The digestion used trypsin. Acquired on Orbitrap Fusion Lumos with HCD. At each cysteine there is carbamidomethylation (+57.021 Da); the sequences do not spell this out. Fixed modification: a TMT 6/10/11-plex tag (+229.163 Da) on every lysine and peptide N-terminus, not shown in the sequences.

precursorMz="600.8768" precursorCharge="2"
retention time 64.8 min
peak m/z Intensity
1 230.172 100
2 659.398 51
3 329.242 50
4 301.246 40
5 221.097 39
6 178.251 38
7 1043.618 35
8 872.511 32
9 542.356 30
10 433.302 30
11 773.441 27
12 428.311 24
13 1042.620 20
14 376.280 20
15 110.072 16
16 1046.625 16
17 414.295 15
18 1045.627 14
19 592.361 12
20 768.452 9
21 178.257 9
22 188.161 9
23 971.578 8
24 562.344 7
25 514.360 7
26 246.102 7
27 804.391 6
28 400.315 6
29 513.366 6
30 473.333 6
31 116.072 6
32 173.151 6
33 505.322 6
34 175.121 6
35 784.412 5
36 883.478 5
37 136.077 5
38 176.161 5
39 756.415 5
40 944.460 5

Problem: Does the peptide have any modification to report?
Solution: Modifications to report: none.

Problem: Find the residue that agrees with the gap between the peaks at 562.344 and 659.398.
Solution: The distance between the peaks is 97.054, which fits the residue mass of proline (P), 97.053.

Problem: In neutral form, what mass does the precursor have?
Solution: 1199.739 Da, found by subtracting 1.00728 from the m/z and multiplying the difference by 2.

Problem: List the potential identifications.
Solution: VVNPEGK
Estimated confidence: 0.99

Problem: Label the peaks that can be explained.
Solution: 230.172: intact tag | 659.398: y4 | 329.242: b1 | 301.246: a1 | 872.511: y6 | 542.356: b3 | 433.302: y2 | 773.441: y5 | 428.311: b2 | 376.280: y1 | 592.361: p-NH3(2+) | 768.452: b5 | 562.344: y3 | 514.360: a3 | 400.315: a2 | 756.415: y5-NH3

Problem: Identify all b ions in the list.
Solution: b1, b2, b3 and b5.

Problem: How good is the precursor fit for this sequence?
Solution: Error +9.2 ppm vs. calculated m/z 600.8713.

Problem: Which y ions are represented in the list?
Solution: y1, y2, y3, y4, y5 and y6.

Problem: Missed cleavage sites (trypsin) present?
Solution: Zero missed sites.